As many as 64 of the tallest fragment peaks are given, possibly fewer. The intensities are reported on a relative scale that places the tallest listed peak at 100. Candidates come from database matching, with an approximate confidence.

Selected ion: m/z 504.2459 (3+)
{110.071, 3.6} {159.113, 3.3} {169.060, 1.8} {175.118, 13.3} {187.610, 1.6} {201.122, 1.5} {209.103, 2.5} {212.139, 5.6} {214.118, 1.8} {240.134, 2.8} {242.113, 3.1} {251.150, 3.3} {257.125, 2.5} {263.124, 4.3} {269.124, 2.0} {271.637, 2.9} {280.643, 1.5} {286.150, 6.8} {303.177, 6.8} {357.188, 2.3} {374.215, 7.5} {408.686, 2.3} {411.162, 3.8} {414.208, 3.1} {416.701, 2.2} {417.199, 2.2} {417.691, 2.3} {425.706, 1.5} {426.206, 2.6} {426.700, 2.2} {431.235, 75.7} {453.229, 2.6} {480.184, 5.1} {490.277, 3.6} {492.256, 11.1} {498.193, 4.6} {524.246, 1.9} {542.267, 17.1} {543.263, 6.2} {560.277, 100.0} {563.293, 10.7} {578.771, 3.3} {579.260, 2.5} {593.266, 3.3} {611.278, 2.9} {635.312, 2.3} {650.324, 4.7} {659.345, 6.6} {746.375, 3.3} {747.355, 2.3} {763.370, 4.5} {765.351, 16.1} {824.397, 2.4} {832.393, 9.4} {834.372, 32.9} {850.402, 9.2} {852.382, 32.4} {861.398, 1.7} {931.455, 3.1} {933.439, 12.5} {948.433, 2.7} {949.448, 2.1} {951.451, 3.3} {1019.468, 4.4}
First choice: (+27.99)-NVIHASDSVEGAQR (high)
Formula: C61H99N21O24
Monoisotopic mass: 1509.7172 Da
Error: -0.9 ppm
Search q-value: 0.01
Protein: Nucleoside diphosphate kinase, mitochondrial (NME4, O00746)
Organism: Homo sapiens
Observed mass: 1509.716 Da
Matched peaks:
  110.07 Imm-H
  175.12 y1
  187.61 y3++
  209.10 internal HA
  214.12 a2
  242.11 b2
  251.15 internal IH
  257.13 internal GAQ
  271.64 y5-H2O++
  280.64 y5++
  286.15 y2-NH3
  303.18 y2
  357.19 y3-NH3
  374.22 y3
  411.16 internal HASD
  414.21 y4-NH3
  417.69 b8-H2O++
  426.70 b8++
  431.24 y4
  492.26 b4
  542.27 y5-H2O
  560.28 y5
  563.29 b5
  578.77 y11++
  635.31 y12++
  650.32 b6
  659.35 y6
  746.38 y7
  765.35 b7
  834.37 b8-H2O
  852.38 b8
  861.40 y8
  933.44 b9-H2O
  948.43 y9
  951.45 b9
  1019.47 y10

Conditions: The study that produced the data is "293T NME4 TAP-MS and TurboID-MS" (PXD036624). The sample comes from Homo sapiens. Recorded for this sample: strain: HEK293T; material: cells; treatment: bait: NME4. Protein digestion was performed with trypsin. Spectra were acquired by HCD fragmentation; the instrument was Q Exactive HF.